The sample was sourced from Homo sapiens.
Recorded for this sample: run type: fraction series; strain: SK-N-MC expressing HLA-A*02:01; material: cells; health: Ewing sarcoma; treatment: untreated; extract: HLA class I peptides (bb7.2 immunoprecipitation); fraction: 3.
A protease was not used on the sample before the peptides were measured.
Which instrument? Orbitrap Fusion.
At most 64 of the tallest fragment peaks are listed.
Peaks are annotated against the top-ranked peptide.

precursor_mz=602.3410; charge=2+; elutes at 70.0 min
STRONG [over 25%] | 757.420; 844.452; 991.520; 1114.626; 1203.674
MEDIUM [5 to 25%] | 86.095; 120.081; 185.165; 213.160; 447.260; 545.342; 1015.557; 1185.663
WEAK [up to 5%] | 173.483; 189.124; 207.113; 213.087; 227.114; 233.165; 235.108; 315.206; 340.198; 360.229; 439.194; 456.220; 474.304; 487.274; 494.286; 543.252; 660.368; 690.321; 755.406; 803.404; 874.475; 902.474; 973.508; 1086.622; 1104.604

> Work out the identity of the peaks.
ion	m/z
y2+ +VA	189.124
y5+ +SRI	545.342
y6+ +D	660.368
y7+ +P	757.420
y8+ +S	844.452
y9+ +F	991.520
y10+ +L	1104.604
b2+ +VL	213.160
b3+ +F	360.229
b4+ +S	447.260
b8+	902.474
b9+ +I	1015.557
b10+ +V	1114.626
y9-H2O+	973.508
a2+	185.165
a8+	874.475
parent+	1203.674
int(FS-CO)	207.113
int(PD)	213.087
int(FS)	235.108
int(PDSR)	456.220
immonium L/I	86.095
immonium F	120.081

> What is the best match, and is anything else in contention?
VLFSPDSRIVA
Probability correct: 99%
Other possibilities: none

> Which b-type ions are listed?
b2, b3, b4, b8, b9 and b10.

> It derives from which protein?
Notchless protein homolog 1 (NLE1, Q9NVX2), residues 378 to 388.

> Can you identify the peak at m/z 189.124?
m/z 189.124 is identified as y2+, representing the last 2 residues (VA), charge 1+.